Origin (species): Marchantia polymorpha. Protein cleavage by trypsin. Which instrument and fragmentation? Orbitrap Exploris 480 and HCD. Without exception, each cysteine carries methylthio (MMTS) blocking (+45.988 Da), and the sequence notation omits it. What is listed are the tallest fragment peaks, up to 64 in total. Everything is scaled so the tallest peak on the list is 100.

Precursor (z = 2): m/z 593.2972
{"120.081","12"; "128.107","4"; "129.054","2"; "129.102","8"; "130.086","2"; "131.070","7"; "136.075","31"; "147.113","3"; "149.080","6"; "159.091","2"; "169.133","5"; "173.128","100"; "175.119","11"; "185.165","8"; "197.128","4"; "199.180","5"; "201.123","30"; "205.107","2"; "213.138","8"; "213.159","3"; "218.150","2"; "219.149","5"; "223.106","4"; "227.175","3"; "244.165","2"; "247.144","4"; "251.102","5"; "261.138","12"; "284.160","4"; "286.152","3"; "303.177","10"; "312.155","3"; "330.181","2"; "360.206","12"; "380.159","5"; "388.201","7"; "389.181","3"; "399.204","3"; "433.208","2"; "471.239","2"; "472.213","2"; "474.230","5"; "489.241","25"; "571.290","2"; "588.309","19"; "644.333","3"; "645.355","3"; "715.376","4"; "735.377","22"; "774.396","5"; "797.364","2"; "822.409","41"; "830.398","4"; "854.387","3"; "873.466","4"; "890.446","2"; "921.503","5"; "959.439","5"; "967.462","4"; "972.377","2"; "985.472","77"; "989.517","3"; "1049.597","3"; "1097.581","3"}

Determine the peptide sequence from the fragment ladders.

The precursor m/z of 593.2972 at charge 2+ translates to a neutral mass of 1184.580 Da.

The y series is read from the C-terminus and starts from water plus a proton (19.018):
y1 175.119: +156.101 = R
y2 303.177: +128.058 = Q
y? 489.241: +186.064 = maybe W, or A + D, or E + G; order not shown
y? 588.309: +99.068 = V
y? 735.377: +147.068 = F
y? 822.409: +87.032 = S
y? 985.472: +163.063 = Y
Subtract the last y ion from the whole peptide (MH+): 200.12 = maybe L/I + S, or T + V; order not shown

Together the steps give [200.12]YSFV[186.064]QR, with each open stretch written as its mass.

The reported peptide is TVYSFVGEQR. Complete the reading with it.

200.12: TV, 200.116 by calculation
186.064: GE, 186.064 by calculation
The peptide's calculated mass is 1184.583 Da.

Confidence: 0.99
Peak assignments: {"a2": 173.13, "y8": 985.47, "y7": 822.41, "imm. Y": 136.08, "b2": 201.12, "y4": 489.24, "y6": 735.38, "y5": 588.31, "imm. F": 120.08, "y1": 175.12, "y2": 303.18, "internal FV-CO": 219.15, "internal YS": 251.10, "y8-H2O": 967.46, "internal FV": 247.14, "internal YS-CO": 223.11, "y2-NH3": 286.15, "y4-NH3": 472.21, "b4-H2O": 433.21}